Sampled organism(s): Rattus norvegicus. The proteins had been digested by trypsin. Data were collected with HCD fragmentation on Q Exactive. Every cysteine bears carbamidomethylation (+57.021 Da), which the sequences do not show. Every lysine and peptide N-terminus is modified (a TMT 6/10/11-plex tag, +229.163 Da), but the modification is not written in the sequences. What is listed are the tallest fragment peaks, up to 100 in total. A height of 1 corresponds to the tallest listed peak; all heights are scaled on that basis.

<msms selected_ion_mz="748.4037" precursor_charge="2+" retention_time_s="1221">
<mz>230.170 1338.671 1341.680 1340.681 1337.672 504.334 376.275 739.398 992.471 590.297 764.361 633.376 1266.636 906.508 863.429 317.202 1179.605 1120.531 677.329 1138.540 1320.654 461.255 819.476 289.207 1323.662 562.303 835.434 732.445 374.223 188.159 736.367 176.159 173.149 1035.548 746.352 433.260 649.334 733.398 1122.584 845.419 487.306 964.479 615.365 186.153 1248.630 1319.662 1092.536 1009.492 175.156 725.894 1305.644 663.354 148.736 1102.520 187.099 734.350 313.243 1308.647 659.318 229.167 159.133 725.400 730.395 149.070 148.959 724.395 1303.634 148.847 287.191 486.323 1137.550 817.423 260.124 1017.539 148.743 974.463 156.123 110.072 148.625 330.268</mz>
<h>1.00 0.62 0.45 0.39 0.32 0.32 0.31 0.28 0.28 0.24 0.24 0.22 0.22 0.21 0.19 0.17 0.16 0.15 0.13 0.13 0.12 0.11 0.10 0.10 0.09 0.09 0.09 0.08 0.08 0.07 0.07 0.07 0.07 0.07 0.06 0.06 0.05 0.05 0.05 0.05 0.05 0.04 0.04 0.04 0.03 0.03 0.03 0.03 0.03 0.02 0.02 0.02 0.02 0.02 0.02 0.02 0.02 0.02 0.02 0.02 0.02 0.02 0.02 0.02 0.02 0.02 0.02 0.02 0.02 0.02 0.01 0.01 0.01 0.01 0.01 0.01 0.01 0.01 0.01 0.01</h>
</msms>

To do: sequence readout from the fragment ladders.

A neutral mass of 1494.793 Da follows from the precursor at m/z 748.4037 with charge 2+.

y series (read from the C-terminus; start 19.018, water plus a proton):
y1 376.275: +357.257 = K(+229.16)
y2 504.334: +128.059 = Q
y3 633.376: +129.042 = E
y4 732.445: +99.069 = V
y5 819.476: +87.031 = S
y6 906.508: +87.032 = S
y7 1035.548: +129.040 = E
y8 1122.584: +87.036 = S
y9 1179.605: +57.021 = G
From the last y ion to the intact peptide (MH+): 316.20 = S with the terminal +229.16

For the b series, read from the N-terminus and start from a proton (1.007):
b1 317.202: +316.195 = S with the terminal +229.16
b2 374.223: +57.021 = G
b3 461.255: +87.032 = S
b4 590.297: +129.042 = E
b5 677.329: +87.032 = S
b6 764.361: +87.032 = S
b7 863.429: +99.068 = V
b8 992.471: +129.042 = E
b9 1120.531: +128.060 = Q
Taking water and the last b ion from MH+ leaves 357.26 = K(+229.16)

Answer: the peptide is SGSESSVEQK, with calculated mass 1494.793 Da.

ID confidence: near certain
Peaks accounted for: 230.170 intact tag; 504.334 y2; 376.275 y1; 739.398 p-H2O 2+; 992.471 b8; 590.297 b4; 764.361 b6; 633.376 y3; 906.508 y6; 863.429 b7; 317.202 b1; 1179.605 y9; 1120.531 b9; 677.329 b5; 461.255 b3; 819.476 y5; 289.207 a1; 562.303 a4; 835.434 a7; 732.445 y4; 374.223 b2; 736.367 a6; 1035.548 y7; 746.352 b6-H2O; 433.260 a3; 649.334 a5; 1122.584 y8; 845.419 b7-H2O; 487.306 y2-NH3; 964.479 a8; 615.365 y3-H2O; 1092.536 a9; 1102.520 b9-H2O; 659.318 b5-H2O; 486.323 y2-H2O; 1017.539 y7-H2O; 974.463 b8-H2O